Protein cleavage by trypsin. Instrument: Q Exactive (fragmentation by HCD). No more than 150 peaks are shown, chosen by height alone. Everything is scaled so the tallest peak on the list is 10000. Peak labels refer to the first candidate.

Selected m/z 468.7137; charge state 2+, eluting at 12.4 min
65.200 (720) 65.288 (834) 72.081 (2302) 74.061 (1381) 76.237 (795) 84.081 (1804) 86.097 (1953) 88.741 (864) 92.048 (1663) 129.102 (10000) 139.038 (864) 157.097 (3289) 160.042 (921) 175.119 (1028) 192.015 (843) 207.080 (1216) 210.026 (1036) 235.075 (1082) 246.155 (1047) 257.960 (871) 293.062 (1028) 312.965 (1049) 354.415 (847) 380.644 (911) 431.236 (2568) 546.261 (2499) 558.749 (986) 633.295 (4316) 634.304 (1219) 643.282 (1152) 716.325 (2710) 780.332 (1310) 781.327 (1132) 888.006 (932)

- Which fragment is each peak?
  175.119 = y1; 246.155 = y2; 431.236 = y4; 546.261 = y5; 633.295 = y6; 780.332 = y7; 157.097 = b2; 129.102 = a2; 207.080 = int(M(ox)S-CO); 235.075 = int(M(ox)S); 72.081 = imm. V

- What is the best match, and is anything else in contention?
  {"GVM(ox)SDANAR": "99%"}

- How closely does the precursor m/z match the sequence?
  Using the theoretical m/z of 468.7138, one obtains an error of -0.2 ppm.

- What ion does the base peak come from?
  What appears at m/z 129.102 is a2, namely the first 2 residues (GV), charge 1+, minus CO.

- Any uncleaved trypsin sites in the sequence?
  None were missed.